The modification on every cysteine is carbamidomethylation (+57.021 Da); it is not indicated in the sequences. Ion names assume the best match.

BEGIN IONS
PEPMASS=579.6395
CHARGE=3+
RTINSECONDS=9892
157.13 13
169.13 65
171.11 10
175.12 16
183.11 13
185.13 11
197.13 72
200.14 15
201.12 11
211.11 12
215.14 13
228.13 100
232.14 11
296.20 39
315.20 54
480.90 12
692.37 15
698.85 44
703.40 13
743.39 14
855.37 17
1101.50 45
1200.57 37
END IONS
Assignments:
m/z 228.13: b2
m/z 197.13: internal-PV
m/z 169.13: internal-PV-CO
m/z 1101.50: y11
m/z 698.85: y14 2+
m/z 296.20: internal-PVV
m/z 1200.57: y12
m/z 855.37: y9
m/z 200.14: a2
m/z 211.11: b2-NH3
Proposed peptides:
1. LNIPVVFVSGGPMEAGK with a sodium ion in place of a proton (+21.982 Da); the site is not settled - tentative
Measured neutral mass: 1735.897 Da

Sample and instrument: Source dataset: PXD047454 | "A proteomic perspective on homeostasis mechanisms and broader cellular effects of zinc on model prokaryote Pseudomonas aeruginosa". The sample originates from Pseudomonas aeruginosa PAO1. The proteins had been digested by trypsin. The measurements were made on Q Exactive.